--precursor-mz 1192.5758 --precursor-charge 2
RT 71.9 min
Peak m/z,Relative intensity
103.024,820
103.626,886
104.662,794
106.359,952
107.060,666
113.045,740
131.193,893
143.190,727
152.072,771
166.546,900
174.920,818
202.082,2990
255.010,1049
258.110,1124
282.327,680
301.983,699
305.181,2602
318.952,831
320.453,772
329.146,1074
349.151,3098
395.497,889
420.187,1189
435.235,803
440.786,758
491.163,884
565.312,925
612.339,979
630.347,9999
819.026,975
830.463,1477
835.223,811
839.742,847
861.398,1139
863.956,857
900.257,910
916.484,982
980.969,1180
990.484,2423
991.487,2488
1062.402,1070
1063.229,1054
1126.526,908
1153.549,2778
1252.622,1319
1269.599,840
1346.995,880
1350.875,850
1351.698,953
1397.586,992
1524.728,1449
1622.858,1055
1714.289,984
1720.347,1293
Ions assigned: 630.35 is y6 | 349.15 is b3 | 202.08 is b2 | 1153.55 is y10 | 305.18 is y3 | 991.49 is y9 13C | 990.48 is y9 | 830.46 is y8 | 1252.62 is y11 | 420.19 is b4 | 861.40 is b8 | 258.11 is QE internal | 329.15 is AQE internal | 612.34 is y6-H2O | 1351.70 is y12
Putative peptide: SNFAQEALGDVVYC(cam)SLPEVGTK (almost certain)
Modified residues: carbamidomethylation on C14; Molecular formula: C104H162N26O36S; Precursor mass error: +0.2 ppm; Intensity explained: 50%; Backbone bonds with an ion: 11 of 21; From protein: Glycine cleavage system H protein, mitochondrial (GCSH, P23434); Location: 72-93; Residues the ladder does not order: S1-N2, Q5-L8, G9-D10, S15-L16, P17-V19, G20-K22

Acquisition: organism=Homo sapiens. Recorded for this sample: clinical group: histologically normal; time: adult; material: liver; extract: basic reversed-phase peptide fractionation; method: basic reversed-phase fractionation, LTQ Orbitrap Velos; fraction: 23. MS/MS fragmentation: HCD.